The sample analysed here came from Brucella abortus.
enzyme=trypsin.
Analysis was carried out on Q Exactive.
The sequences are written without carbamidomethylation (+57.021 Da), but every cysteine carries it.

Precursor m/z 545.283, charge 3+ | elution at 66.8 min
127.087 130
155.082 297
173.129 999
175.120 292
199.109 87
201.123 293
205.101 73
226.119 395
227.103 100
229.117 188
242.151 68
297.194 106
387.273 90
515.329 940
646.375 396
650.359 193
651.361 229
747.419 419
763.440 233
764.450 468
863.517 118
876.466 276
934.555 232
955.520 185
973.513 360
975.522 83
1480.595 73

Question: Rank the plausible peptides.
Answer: SIIDMTPETMGALVR
P(correct): 99%

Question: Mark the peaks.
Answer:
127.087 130 unassigned
155.082 297 unassigned
173.129 999 a_2
175.120 292 y_1
199.109 87 internal TP
201.123 293 b_2
205.101 73 unassigned
226.119 395 unassigned
227.103 100 internal PE
229.117 188 internal ID
242.151 68 internal GAL
297.194 106 unassigned
387.273 90 y_3
515.329 940 y_5
646.375 396 y_6
650.359 193 unassigned
651.361 229 unassigned
747.419 419 y_7
763.440 233 unassigned
764.450 468 unassigned
863.517 118 unassigned
876.466 276 y_8
934.555 232 unassigned
955.520 185 y_9-H2O
973.513 360 y_9
975.522 83 unassigned
1480.595 73 unassigned

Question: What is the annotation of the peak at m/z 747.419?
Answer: m/z 747.419, ion y_7, the last 7 residues (TMGALVR), charge 1+.

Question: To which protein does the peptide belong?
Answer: 4-hydroxy-tetrahydrodipicolinate synthase (dapA, Q57E96), residues 139 to 153.

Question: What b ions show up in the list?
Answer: b2.